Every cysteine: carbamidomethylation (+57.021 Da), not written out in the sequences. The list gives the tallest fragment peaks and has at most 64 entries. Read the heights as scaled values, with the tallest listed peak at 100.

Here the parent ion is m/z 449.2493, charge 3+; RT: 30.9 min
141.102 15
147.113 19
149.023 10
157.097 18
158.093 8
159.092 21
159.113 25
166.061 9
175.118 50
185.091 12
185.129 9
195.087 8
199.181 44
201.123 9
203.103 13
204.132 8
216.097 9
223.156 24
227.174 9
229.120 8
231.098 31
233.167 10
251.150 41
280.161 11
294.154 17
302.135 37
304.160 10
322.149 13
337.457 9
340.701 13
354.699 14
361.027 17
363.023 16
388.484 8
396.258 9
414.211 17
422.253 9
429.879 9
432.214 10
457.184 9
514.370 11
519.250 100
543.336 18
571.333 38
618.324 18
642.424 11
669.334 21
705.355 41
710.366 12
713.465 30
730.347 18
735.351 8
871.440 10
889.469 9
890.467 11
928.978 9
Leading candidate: LITEALSVSQER [near certain, 99%]
Modified residues: none; Molecular formula: C57H100N16O21; Precursor mass error: +0.9 ppm; Taxon: Homo sapiens
Peaks accounted for: 158.093 y(1)-NH3 | 175.118 y(1) | 199.181 a(2) | 227.174 b(2) | 302.135 int(TEA) | 304.160 y(2) | 414.211 y(3)-H2O | 432.214 y(3) | 519.250 y(4) | 618.324 y(5) | 705.355 y(6) | 889.469 y(8)

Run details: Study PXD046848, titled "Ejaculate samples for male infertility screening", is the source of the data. Sampled organism(s): Homo sapiens. Conditions of this sample: material: whole ejaculate; clinical group: healthy normozoospermic fertile. The protease here was trypsin. Instrument used: Q Exactive HF.